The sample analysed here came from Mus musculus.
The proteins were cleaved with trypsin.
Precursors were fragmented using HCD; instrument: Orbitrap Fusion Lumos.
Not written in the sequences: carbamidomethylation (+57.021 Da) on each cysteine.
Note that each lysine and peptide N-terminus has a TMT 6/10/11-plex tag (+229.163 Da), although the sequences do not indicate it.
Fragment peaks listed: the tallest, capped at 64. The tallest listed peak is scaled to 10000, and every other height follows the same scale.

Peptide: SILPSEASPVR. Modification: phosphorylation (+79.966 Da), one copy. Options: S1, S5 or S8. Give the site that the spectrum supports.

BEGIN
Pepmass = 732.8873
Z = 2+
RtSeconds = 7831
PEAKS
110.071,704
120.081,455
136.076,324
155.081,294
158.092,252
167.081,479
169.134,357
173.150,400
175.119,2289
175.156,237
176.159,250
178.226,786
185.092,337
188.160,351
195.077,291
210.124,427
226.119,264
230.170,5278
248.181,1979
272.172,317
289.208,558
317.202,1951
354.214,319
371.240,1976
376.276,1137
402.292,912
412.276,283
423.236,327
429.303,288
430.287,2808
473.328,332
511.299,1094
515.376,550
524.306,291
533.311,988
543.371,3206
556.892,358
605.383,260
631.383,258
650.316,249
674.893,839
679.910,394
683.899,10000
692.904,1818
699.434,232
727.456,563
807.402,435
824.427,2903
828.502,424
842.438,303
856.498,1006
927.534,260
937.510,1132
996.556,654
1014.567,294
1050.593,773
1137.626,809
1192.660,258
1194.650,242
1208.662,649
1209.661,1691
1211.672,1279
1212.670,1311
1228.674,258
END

Site = S8; peptide = SILPSEAS[+79.9663]PVR. What is seen for b5 at 727.456, b6 at 856.498 and b7 at 927.534 fits S8 and does not fit S5. Supporting ion data: b1 at 317.202, b2 at 430.287 and b3 at 543.371. Fit: S8, not S1.

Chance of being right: 99%
Assigned peaks:
175.12  y1
371.24  y3
317.20  b1
430.29  b2
543.37  b3
727.46  b5
856.50  b6
927.53  b7
158.09  y1-NH3
354.21  y3-NH3
511.30  y5-H3PO4
824.43  y8-H3PO4
937.51  y9-H3PO4
1050.59  y10-H3PO4
412.28  b2-H2O
996.56  b8-H3PO4
289.21  a1
402.29  a2
515.38  a3
828.50  a6
683.90  precursor-H3PO4^2
167.08  PS-H2O internal
185.09  PS internal
230.17  cleaved tag